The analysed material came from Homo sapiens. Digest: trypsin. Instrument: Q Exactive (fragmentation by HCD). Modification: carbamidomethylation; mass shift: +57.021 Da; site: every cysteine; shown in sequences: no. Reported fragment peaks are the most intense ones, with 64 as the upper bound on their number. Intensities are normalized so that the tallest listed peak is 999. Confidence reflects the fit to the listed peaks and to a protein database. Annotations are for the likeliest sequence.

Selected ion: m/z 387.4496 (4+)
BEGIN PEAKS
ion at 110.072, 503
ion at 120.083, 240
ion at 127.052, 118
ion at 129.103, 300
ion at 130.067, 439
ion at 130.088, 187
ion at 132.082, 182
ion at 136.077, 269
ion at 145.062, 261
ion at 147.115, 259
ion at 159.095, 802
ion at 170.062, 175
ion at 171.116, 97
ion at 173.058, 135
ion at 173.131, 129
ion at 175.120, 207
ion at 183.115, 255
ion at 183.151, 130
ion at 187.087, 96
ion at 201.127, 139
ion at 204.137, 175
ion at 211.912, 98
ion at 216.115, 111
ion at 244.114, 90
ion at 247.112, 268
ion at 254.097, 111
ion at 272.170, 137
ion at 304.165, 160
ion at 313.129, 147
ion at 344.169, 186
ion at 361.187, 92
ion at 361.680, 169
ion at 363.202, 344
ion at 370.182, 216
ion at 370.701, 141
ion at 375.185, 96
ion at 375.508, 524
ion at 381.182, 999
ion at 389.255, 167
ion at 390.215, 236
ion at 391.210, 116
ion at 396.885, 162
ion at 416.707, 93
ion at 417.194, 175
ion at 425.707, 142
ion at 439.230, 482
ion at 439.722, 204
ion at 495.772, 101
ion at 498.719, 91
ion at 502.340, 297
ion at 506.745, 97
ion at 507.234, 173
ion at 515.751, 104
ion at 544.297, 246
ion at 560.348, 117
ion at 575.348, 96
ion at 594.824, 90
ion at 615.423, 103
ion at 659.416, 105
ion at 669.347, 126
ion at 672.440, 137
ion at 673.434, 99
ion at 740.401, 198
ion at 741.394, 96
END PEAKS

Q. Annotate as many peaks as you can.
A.
immonium H	110.072
y1-H2O	129.103
y1-NH3	130.088
a2	145.062
y1	147.115
immonium W	159.095
b2	173.058
y2	204.137
y10+++	363.202
y7++	370.701
y3	390.215
y11+++	396.885
y8++	439.230
y9++	495.772
y10++	544.297
y11++	594.824
y6	669.347

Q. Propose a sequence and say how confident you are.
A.
- DGWTPLHAAAHWGK (99%)